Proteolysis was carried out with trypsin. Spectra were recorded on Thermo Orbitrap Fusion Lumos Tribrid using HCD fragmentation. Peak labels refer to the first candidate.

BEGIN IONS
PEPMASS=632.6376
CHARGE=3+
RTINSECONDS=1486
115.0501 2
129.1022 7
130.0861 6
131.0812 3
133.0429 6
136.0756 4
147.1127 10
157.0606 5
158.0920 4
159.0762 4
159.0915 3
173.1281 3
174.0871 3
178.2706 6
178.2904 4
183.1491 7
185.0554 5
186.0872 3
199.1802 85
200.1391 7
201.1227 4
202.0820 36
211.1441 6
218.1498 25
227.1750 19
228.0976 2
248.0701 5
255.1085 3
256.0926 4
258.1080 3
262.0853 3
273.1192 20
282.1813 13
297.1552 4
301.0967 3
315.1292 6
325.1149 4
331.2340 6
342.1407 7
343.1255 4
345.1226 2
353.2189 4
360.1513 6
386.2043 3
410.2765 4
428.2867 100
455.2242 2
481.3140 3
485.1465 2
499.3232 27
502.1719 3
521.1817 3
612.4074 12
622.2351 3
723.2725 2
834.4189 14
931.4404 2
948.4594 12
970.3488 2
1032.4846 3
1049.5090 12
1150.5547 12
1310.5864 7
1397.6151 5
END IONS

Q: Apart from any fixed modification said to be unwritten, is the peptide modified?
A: Yes. Present: carbamidomethylation on C7 and cysteinylation on C11.

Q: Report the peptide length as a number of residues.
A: 17 residues long.

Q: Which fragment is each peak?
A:
y1: 147.1127
y2: 218.1498
y3: 331.2340
y4: 428.2867
y5: 499.3232
y6: 612.4074
y7: 834.4189
y9: 1049.5090
y10: 1150.5547
y11: 1310.5864
y12: 1397.6151
b2: 227.1750
y1-H2O: 129.1022
y1-NH3: 130.0861
y2-H2O: 200.1391
y2-NH3: 201.1227
y4-H2O: 410.2765
y8-NH3: 931.4404
y9-NH3: 1032.4846
a2: 199.1802
parent(2+): 948.4594
int(AS-CO): 131.0812
int(NA-CO): 158.0920
int(AS): 159.0762
int(SN-CO): 174.0871
int(PL-CO): 183.1491
int(NA): 186.0872
int(SN): 202.0820
int(PL): 211.1441
int(SC[Carbamidomethyl]): 248.0701
int(SNA-H2O): 255.1085
int(C[Carbamidomethyl]T): 262.0853
int(SNA): 273.1192
int(LAP): 282.1813
int(APLA): 353.2189
int(SNAS): 360.1513
int(ISNA): 386.2043
int(NC[Cysteinyl]LA): 521.1817
immonium C(cam): 133.0429

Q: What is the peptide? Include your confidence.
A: IISNASC[Carbamidomethyl]TTNC[Cysteinyl]LAPLAK
ID confidence: 0.90

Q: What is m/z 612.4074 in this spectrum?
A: m/z 612.4074 is due to y6, that is, the last 6 residues (LAPLAK), charge 1+.